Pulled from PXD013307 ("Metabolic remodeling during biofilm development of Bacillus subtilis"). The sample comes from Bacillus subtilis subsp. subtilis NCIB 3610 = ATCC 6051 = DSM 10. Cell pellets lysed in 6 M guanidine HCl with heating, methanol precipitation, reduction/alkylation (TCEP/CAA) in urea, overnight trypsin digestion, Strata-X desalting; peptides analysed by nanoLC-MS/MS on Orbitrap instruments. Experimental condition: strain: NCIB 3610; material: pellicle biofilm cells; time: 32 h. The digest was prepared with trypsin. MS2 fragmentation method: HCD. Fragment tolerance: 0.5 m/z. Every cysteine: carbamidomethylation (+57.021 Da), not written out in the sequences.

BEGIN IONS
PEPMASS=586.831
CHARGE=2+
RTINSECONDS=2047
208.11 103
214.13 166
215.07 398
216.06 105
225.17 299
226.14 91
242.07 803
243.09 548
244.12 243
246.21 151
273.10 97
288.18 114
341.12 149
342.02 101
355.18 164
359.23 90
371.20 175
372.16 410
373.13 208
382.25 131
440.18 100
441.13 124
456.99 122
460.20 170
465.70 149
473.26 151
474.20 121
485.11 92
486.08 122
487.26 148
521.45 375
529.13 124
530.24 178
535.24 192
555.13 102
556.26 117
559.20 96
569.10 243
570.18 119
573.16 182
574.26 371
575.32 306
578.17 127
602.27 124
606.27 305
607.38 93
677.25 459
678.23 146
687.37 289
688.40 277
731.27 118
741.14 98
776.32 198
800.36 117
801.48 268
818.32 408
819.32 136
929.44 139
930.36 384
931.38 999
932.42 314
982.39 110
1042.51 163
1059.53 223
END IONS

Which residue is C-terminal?
K (lysine).

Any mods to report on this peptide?
No, none.

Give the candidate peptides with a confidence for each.
IQLSEDQIVK
ID confidence: 99%

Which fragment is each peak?
a2 at 214.13, b2-NH3 at 225.17, b2 at 242.07, y2 at 246.21, y3-H2O at 341.12, b3 at 355.18, y3 at 359.23, y4 at 487.26, y9++ at 530.24, y5 at 602.27, y6 at 731.27, y7-H2O at 800.36, y7 at 818.32, y7 13C at 819.32, y8 at 931.38, y8 13C at 932.42, y9-NH3 at 1042.51, y9 at 1059.53